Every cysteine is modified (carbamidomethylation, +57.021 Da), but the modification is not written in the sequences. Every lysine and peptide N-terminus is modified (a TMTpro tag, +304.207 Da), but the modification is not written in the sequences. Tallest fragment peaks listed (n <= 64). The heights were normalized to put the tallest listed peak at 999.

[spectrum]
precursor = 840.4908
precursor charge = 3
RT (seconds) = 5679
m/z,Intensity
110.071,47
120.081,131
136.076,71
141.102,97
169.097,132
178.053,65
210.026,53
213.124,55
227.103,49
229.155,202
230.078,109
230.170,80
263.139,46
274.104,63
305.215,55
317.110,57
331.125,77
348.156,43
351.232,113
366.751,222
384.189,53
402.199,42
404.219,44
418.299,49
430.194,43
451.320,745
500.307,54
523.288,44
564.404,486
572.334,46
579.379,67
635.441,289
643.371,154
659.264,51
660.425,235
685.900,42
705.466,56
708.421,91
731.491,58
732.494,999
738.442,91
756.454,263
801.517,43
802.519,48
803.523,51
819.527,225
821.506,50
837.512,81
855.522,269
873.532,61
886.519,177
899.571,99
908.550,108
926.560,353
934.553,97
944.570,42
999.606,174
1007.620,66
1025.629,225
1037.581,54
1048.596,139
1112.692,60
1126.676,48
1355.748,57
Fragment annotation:
305.215  cleaved tag
418.299  b1
451.320  y1
579.379  y2
660.425  b3
708.421  y3
821.506  y4
886.519  b5
999.606  b6
1037.581  y6
1112.692  b7
Proposed peptide: LLEPELLQEISEIEQK
Posterior probability: 99%
Alternatives: -
Monoisotopic mass: 2518.4391 Da
Precursor mass error: +4.5 ppm
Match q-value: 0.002
Species: Mus musculus

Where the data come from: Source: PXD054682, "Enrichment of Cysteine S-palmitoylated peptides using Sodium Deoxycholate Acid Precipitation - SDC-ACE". Organisms in this study: Acyrthosiphon pisum and Mus musculus. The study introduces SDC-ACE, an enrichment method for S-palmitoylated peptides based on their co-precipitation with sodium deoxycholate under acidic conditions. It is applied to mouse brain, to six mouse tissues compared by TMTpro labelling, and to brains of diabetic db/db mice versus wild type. The sample: material: tissue membrane protein fraction (pooled TMT mix of six tissues); tmt channels: kidney, heart, brain, liver, brown adipose tissue, white adipose tissue (2 replicates each), tissue mixture; extract: SDC-ACE enriched de-palmitoylated peptides; method: TMTpro labelling, high pH RP fractionation, Orbitrap Exploris 480, HCD; fraction: high pH fraction 05. Protein cleavage by trypsin. MS/MS fragmentation: HCD.